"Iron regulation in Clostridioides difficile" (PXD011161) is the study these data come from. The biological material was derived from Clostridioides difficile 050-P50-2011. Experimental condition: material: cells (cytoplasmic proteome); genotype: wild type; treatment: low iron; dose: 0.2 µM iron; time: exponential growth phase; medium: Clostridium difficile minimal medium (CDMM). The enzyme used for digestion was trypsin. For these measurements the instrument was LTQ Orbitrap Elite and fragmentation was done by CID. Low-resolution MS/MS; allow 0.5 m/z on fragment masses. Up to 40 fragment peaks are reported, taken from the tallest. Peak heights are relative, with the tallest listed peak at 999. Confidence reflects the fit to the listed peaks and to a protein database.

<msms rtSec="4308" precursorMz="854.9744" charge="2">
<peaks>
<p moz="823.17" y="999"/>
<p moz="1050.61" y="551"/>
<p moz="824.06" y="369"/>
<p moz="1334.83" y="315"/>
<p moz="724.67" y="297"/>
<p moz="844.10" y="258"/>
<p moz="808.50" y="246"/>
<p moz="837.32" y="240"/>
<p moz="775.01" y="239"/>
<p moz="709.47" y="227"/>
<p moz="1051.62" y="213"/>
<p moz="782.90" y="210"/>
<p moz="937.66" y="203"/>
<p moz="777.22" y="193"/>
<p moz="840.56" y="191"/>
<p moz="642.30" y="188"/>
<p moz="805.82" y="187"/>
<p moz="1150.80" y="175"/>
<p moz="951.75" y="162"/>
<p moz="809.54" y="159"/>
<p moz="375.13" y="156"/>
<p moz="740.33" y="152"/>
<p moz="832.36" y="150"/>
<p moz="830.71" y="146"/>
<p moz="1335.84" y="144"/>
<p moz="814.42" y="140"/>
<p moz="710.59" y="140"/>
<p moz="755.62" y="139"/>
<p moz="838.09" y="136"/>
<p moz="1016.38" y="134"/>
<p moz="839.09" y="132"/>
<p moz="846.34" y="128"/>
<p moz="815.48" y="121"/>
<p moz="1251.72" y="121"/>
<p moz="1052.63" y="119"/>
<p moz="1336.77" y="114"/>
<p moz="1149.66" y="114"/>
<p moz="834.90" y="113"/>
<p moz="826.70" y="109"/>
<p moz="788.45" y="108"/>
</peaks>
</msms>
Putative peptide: M(ox)NIGQVLEVHLGLAAK, confident, 99%
PTMs: oxidation on M1; Formula: C75H129N21O22S; Mass error: +0.0 ppm; Share of listed intensity explained: 34%; Cleavages seen: 7 of 15; Observed mass: 1707.934 Da; Order taken from the database: M1-N2, G4-Q5, H10-K16
Assigned peaks: 375.13 b3, 642.30 b6-NH3, 709.47 y7, 724.67 y14^2, 808.50 y8, 809.54 y8 13C, 937.66 y9, 1050.61 y10, 1051.62 y10 13C, 1149.66 y11, 1334.83 y13, 1335.84 y13 13C